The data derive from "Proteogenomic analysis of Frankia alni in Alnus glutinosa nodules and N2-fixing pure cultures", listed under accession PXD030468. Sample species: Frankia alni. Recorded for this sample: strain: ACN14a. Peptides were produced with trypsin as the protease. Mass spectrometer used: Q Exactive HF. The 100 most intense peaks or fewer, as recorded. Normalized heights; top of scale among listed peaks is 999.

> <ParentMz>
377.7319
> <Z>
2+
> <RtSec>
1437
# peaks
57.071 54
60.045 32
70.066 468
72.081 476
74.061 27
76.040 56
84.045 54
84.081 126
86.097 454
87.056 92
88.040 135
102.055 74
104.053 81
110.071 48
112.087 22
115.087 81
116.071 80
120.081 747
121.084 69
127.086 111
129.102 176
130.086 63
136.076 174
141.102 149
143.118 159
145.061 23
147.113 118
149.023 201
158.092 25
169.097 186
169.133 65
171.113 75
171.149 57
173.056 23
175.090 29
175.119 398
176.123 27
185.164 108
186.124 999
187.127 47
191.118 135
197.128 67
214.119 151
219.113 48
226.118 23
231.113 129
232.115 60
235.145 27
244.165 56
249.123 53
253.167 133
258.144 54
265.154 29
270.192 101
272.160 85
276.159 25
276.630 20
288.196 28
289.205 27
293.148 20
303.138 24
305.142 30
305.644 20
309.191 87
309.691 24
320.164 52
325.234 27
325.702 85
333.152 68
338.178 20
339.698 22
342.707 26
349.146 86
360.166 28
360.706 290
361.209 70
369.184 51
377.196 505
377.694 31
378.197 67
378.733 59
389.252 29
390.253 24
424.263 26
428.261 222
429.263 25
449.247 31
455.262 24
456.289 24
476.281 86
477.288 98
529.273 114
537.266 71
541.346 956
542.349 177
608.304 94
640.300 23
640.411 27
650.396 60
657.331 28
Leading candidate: NVLRPVG
Chance of being right: 0.90
Next best: -
Modifications: none; Formula: C33H59N11O9; Precursor mass error: -0.6 ppm; Matched intensity: 38%; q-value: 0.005; Observed mass: 753.449 Da; Order taken from the database: P5-V6
Fragment matches: y1 at 76.040; y3 at 272.160; y4 at 428.261; y5 at 541.346; y6 at 640.411; b2 at 214.119; b3-H2O at 309.191; a1 at 87.056; a2 at 186.124; imm(P) at 70.066; imm(V) at 72.081; imm(L/I) at 86.097; imm(R-NH3) at 112.087; a2 iso1 at 187.127; y4 iso1 at 429.263; y5 iso1 at 542.349